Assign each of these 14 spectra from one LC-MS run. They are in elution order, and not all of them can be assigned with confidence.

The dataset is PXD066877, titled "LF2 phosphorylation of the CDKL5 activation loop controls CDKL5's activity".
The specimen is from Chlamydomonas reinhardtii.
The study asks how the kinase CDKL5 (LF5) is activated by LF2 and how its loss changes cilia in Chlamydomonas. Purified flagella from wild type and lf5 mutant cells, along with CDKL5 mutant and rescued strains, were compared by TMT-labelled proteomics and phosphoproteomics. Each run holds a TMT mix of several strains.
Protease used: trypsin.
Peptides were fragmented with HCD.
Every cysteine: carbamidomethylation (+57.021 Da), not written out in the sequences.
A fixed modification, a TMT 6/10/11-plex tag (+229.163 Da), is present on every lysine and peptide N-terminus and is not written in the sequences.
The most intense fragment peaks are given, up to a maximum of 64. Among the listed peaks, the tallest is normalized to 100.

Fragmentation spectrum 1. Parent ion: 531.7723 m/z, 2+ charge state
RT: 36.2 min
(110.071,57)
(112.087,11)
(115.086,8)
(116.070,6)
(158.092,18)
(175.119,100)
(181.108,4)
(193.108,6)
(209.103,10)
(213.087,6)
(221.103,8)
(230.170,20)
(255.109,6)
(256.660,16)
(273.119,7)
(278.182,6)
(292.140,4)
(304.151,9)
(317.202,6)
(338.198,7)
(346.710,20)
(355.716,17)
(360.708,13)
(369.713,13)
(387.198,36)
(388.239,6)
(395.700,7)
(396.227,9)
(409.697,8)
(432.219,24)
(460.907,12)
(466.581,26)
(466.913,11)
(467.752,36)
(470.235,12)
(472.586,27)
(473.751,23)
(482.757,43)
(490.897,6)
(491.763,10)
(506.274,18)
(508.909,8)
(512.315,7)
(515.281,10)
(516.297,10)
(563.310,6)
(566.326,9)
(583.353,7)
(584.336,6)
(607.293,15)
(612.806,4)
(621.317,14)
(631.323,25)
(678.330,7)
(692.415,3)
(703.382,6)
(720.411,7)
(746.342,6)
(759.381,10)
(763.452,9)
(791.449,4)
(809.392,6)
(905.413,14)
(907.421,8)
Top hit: SAQDQER
Certainty: 0.70
Measured neutral mass: 1061.530 Da
Fragment annotation: 175.119 (y1) | 432.219 (y3) | 746.342 (y6) | 317.202 (b1) | 388.239 (b2) | 516.297 (b3) | 631.323 (b4) | 759.381 (b5) | 158.092 (y1-NH3) | 112.087 (imm(R-NH3)) | 230.170 (intact tag)

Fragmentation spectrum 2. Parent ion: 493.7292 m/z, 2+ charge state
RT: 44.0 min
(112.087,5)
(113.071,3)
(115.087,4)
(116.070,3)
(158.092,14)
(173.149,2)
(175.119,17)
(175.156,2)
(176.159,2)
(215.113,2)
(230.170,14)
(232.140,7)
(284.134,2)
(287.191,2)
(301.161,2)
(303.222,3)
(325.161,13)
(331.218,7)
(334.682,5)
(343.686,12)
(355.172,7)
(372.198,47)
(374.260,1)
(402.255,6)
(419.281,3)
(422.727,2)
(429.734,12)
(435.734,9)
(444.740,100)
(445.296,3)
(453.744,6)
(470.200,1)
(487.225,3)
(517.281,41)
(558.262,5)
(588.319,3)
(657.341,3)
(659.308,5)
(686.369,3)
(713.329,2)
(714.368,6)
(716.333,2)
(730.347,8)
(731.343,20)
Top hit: TADAS(ph)GR
Certainty: 0.90
Mods: phosphorylation on S5; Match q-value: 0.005; From protein: Central apparatus associated protein C1a-86 (CHLRE_02g112100v5, Q45QX3); Taxon: Chlamydomonas reinhardtii; Measured neutral mass: 985.444 Da
Fragment annotation: 175.119 (y1) | 232.140 (y2) | 331.218 (b1) | 402.255 (b2) | 517.281 (b3) | 588.319 (b4) | 158.092 (y1-NH3) | 215.113 (y2-NH3) | 301.161 (y3-H3PO4) | 372.198 (y4-H3PO4) | 487.225 (y5-H3PO4) | 558.262 (y6-H3PO4) | 657.341 (b5-H3PO4) | 714.368 (b6-H3PO4) | 303.222 (a1) | 374.260 (a2) | 444.740 (p-H3PO4 2+) | 112.087 (imm(R-NH3)) | 230.170 (intact tag)

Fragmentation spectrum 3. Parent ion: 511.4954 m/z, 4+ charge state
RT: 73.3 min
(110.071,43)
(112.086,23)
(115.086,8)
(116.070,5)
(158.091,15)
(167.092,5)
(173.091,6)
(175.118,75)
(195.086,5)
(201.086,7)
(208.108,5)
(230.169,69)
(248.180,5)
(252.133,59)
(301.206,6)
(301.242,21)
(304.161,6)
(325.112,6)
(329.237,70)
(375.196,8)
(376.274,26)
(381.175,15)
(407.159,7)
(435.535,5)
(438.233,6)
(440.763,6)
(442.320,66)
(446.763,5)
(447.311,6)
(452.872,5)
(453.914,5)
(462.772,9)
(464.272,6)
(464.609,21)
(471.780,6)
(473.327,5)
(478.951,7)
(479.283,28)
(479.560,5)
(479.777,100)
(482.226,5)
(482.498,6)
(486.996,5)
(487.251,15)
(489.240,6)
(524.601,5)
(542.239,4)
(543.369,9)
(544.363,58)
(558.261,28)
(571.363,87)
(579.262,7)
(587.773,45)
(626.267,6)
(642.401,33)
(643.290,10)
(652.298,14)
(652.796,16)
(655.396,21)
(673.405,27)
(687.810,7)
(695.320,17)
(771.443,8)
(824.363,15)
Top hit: VLEAEGHREHS(ph)NAER
Certainty: 0.99
Mods: phosphorylation on S11; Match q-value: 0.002; From protein: Uncharacterized protein (CHLRE_06g272350v5, A0A2K3DNE6); Taxon: Chlamydomonas reinhardtii; Measured neutral mass: 2041.952 Da
Fragment annotation: 175.118 (y1) | 304.161 (y2) | 375.196 (y3) | 489.240 (y4) | 329.237 (b1) | 442.320 (b2) | 571.363 (b3) | 642.401 (b4) | 771.443 (b5) | 158.091 (y1-NH3) | 558.261 (y5-H3PO4) | 695.320 (y6-H3PO4) | 824.363 (y7-H3PO4) | 587.773 (y10-H3PO4 2+) | 652.298 (y11-H3PO4 2+) | 687.810 (y12-H3PO4 2+) | 301.242 (a1) | 543.369 (a3) | 486.996 (p-H3PO4 4+) | 167.092 (internal GH-CO) | 173.091 (internal EA-CO) | 195.086 (internal GH) | 201.086 (internal EA) | 110.071 (imm(H)) | 112.086 (imm(R-NH3)) | 230.169 (intact tag) | 652.796 (y11-H3PO4 2+ 13C)

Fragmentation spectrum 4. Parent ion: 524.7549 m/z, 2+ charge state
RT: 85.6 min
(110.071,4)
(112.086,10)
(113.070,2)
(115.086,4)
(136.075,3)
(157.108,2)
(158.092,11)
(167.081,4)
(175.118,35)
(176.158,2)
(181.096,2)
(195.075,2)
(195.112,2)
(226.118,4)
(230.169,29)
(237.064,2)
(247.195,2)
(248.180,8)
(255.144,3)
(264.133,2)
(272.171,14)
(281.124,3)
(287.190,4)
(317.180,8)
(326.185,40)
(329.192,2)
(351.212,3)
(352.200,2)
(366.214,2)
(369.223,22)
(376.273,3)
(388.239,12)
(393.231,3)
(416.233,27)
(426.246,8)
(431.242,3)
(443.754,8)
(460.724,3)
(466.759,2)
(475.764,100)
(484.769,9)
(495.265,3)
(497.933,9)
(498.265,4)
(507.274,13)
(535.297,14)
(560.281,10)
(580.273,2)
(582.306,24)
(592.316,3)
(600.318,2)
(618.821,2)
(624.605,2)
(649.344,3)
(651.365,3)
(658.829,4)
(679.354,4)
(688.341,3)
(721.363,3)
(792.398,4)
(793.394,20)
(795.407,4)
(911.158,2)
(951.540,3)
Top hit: GEPS(ph)PPR
Certainty: 0.75
Measured neutral mass: 1047.495 Da
Fragment annotation: 175.118 (y1) | 272.171 (y2) | 369.223 (y3) | 287.190 (b1) | 416.233 (b2) | 157.108 (y1-H2O) | 158.092 (y1-NH3) | 255.144 (y2-NH3) | 351.212 (y3-H2O) | 352.200 (y3-NH3) | 535.297 (y5-H3PO4) | 582.306 (b4-H3PO4) | 679.354 (b5-H3PO4) | 388.239 (a2) | 475.764 (p-H3PO4 2+) | 195.112 (internal PP) | 112.086 (imm(R-NH3)) | 230.169 (intact tag)

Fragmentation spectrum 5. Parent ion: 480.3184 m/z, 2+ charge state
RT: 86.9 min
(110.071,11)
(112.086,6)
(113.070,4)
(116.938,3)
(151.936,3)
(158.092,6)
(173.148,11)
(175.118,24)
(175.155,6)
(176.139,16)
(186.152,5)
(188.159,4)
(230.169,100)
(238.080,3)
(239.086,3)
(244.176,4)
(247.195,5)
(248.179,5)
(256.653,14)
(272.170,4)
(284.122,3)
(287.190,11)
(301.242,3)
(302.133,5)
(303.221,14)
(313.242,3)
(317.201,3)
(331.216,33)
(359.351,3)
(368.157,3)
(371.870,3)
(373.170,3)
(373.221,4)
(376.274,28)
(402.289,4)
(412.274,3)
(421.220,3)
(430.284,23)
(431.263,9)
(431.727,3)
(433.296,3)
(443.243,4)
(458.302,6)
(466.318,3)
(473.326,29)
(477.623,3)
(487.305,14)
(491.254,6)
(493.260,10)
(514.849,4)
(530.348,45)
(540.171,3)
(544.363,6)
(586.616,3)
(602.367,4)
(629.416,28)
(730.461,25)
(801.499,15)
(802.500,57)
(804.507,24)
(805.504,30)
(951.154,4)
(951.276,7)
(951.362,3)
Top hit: no reliable match
Measured neutral mass: 958.622 Da

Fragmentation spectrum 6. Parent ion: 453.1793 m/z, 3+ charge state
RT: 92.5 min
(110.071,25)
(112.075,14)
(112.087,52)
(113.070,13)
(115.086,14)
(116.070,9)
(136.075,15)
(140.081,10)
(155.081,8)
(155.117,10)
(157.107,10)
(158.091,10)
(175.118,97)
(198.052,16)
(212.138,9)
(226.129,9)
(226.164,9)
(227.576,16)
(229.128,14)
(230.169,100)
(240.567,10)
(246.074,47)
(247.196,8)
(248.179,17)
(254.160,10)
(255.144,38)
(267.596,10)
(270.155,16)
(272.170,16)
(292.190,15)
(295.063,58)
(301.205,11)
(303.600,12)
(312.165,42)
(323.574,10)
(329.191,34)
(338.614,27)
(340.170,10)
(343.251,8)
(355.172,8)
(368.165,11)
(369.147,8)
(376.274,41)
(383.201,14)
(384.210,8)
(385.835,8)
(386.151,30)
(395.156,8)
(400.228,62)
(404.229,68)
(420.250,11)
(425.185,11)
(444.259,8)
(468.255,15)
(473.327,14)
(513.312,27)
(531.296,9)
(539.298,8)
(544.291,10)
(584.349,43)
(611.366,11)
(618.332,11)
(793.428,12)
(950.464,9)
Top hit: unidentified
Measured neutral mass: 1356.516 Da

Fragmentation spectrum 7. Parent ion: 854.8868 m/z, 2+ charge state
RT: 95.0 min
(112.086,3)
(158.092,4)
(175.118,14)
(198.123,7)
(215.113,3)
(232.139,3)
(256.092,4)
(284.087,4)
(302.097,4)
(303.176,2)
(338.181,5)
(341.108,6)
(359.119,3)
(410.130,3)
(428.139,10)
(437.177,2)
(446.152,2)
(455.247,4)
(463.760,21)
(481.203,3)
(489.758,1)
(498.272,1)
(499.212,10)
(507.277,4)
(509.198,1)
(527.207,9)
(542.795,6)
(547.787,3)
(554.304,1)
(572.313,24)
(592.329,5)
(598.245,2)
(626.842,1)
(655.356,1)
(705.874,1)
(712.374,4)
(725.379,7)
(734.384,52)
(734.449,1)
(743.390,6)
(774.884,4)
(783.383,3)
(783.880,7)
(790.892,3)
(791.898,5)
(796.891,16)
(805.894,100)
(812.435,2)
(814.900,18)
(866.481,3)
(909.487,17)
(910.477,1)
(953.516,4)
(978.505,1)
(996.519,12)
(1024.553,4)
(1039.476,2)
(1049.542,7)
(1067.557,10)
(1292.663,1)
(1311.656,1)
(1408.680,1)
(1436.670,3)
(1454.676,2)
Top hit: unknown
Measured neutral mass: 1707.759 Da

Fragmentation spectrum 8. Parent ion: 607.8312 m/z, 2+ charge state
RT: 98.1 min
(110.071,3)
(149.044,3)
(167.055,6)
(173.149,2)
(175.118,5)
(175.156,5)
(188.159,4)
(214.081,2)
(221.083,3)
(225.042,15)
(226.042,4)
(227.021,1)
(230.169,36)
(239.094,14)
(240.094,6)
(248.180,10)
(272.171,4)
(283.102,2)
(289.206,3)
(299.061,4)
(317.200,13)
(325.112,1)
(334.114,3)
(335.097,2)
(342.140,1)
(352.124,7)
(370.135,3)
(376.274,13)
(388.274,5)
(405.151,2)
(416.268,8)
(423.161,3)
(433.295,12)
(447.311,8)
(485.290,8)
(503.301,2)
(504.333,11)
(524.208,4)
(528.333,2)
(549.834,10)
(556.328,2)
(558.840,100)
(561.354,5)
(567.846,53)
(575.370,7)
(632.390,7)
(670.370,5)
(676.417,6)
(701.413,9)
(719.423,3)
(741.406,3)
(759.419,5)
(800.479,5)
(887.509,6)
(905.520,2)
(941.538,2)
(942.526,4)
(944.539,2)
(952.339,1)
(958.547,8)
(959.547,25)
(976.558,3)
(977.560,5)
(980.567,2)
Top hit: SVS(ph)ANAK
Certainty: 0.95
Mods: phosphorylation on S3; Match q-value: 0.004; From protein: Uncharacterized protein (CHLRE_07g340000v5, A0A2K3DKH8); Taxon: Chlamydomonas reinhardtii; Measured neutral mass: 1213.648 Da
Fragment annotation: 376.274 (y1) | 447.311 (y2) | 561.354 (y3) | 632.390 (y4) | 317.200 (b1) | 416.268 (b2) | 701.413 (y5-H3PO4) | 800.479 (y6-H3PO4) | 485.290 (b3-H3PO4) | 556.328 (b4-H3PO4) | 670.370 (b5-H3PO4) | 741.406 (b6-H3PO4) | 289.206 (a1) | 388.274 (a2) | 558.840 (p-H3PO4 2+) | 230.169 (intact tag)

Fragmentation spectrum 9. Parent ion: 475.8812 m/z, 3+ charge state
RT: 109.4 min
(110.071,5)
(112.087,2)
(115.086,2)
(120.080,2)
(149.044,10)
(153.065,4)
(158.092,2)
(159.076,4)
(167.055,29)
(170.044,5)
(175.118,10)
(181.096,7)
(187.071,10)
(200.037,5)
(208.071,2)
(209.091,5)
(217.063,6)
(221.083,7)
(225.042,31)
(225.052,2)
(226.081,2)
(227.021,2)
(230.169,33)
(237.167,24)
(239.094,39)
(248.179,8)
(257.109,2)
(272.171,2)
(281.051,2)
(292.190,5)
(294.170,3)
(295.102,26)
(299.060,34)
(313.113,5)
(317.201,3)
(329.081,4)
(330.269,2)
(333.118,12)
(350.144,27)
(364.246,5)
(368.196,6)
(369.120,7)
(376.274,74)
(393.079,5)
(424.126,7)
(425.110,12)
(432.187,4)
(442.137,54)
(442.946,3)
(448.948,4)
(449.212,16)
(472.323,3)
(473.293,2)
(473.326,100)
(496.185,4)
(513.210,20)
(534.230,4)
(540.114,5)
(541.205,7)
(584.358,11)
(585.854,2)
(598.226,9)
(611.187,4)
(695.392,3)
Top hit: unassigned
Measured neutral mass: 1424.622 Da

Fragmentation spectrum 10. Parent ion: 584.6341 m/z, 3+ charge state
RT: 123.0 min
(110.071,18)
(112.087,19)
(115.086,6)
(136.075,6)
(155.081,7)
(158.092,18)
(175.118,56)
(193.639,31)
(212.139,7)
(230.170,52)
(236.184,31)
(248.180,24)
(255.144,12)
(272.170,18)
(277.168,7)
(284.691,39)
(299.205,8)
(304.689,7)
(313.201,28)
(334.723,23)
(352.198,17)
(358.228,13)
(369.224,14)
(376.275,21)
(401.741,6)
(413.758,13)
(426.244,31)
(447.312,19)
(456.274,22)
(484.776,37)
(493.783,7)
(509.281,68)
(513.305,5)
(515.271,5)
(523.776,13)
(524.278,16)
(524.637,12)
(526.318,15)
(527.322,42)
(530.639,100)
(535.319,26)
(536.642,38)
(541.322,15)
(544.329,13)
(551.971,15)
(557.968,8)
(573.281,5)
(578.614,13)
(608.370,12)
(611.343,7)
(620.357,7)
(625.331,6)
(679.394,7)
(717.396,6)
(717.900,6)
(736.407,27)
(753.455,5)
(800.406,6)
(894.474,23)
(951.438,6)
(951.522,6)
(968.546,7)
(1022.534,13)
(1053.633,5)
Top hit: RLS(ph)GAGTGGIM(ox)GPPR
Certainty: 0.99
Mods: phosphorylation on S3 and oxidation on M11; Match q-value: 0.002; From protein: Uncharacterized protein (CHLRE_05g239600v5, A0A2K3DT41); Taxon: Chlamydomonas reinhardtii; Measured neutral mass: 1750.880 Da
Fragment annotation: 175.118 (y1) | 272.170 (y2) | 369.224 (y3) | 426.244 (y4) | 573.281 (y5) | 800.406 (y8) | 193.639 (b1 2+) | 158.092 (y1-NH3) | 255.144 (y2-NH3) | 352.198 (y3-NH3) | 509.281 (y5-CH4SO) | 736.407 (y8-CH4SO) | 894.474 (y10-CH4SO) | 1022.534 (y12-CH4SO) | 284.691 (b3-H3PO4 2+) | 313.201 (b4-H3PO4 2+) | 753.455 (b6-H3PO4) | 968.546 (b9-H3PO4) | 484.776 (b9-H3PO4 2+) | 541.322 (b10-H3PO4 2+) | 551.971 (p-H3PO4 3+) | 112.087 (imm(R-NH3)) | 230.170 (intact tag)

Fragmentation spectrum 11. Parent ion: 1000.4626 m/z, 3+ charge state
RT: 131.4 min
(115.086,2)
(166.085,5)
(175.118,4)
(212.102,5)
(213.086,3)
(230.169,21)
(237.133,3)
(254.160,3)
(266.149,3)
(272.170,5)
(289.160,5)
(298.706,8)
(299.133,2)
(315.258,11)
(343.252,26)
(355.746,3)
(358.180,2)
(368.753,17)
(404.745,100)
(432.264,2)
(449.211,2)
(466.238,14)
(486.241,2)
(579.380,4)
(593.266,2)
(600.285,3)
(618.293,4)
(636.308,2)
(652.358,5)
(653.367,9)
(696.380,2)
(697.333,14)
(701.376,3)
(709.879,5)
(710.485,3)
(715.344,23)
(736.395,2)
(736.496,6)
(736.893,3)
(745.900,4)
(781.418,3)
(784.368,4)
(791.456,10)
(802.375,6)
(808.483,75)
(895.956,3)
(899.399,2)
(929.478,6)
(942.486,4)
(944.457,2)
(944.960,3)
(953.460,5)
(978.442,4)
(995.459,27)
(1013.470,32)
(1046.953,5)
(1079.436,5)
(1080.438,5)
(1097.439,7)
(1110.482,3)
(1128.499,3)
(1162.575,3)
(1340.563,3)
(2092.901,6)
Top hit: no confident match
Measured neutral mass: 2998.366 Da

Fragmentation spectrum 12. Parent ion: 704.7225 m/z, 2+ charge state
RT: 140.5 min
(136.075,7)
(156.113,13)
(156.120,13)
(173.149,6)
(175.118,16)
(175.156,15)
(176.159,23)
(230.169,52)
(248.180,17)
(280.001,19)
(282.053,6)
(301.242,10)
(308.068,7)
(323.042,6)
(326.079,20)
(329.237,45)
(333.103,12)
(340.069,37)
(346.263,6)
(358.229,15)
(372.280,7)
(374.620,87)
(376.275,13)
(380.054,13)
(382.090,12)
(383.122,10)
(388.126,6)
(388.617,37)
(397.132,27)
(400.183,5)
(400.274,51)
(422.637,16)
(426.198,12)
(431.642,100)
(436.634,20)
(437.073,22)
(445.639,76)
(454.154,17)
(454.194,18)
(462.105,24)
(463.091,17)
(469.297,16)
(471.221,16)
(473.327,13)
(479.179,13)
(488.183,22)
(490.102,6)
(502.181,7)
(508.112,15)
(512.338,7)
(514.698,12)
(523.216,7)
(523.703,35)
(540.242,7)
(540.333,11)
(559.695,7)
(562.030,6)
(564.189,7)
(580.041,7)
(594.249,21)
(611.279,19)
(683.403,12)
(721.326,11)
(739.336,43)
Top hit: unassigned
Measured neutral mass: 1407.430 Da

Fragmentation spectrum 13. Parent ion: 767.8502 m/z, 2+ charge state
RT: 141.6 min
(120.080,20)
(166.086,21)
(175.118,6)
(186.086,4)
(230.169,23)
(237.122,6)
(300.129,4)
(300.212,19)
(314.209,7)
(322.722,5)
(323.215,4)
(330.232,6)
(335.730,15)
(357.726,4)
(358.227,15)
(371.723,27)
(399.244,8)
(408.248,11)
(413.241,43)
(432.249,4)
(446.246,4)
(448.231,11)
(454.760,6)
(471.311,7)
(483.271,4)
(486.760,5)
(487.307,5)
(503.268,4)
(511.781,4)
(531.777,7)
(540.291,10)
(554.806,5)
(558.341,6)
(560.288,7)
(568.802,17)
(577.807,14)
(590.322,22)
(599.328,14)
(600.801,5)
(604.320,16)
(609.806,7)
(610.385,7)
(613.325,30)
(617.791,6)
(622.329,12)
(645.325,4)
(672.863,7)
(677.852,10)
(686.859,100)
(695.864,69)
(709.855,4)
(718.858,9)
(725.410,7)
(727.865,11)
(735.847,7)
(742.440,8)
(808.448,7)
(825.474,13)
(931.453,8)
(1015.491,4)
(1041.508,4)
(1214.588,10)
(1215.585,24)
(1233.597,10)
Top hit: QLRDT(ph)M(ox)GGGGAF
Certainty: 0.98
Mods: phosphorylation on T5 and oxidation on M6; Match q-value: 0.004; From protein: Tektin (CHLREDRAFT_24358, A8J8F6); Taxon: Chlamydomonas reinhardtii; Measured neutral mass: 1533.686 Da
Fragment annotation: 166.086 (y1) | 237.122 (y2) | 358.227 (b1) | 471.311 (b2) | 742.440 (b4) | 610.385 (b3-NH3) | 725.410 (b4-NH3) | 825.474 (b5-H3PO4) | 486.760 (b6-H3PO4 2+) | 600.801 (b10-H3PO4 2+) | 330.232 (a1) | 718.858 (p-H3PO4 2+) | 735.847 (p-CH4SO 2+) | 120.080 (imm(F)) | 230.169 (intact tag)

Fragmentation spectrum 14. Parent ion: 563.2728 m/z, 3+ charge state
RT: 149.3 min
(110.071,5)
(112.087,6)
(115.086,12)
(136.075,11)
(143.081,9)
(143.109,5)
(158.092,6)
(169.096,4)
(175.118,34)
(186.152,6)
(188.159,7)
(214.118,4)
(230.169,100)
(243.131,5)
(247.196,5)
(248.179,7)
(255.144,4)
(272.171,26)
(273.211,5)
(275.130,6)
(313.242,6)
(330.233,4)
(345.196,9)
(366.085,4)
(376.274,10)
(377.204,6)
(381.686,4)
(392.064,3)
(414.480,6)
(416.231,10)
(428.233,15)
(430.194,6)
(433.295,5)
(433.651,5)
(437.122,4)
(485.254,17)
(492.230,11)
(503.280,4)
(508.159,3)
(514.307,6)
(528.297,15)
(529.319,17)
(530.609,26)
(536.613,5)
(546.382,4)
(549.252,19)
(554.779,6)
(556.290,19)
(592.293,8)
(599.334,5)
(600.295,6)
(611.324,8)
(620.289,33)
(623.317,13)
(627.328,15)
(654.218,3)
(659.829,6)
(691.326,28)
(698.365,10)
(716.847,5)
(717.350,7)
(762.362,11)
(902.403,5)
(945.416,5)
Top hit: unidentified
Measured neutral mass: 1686.797 Da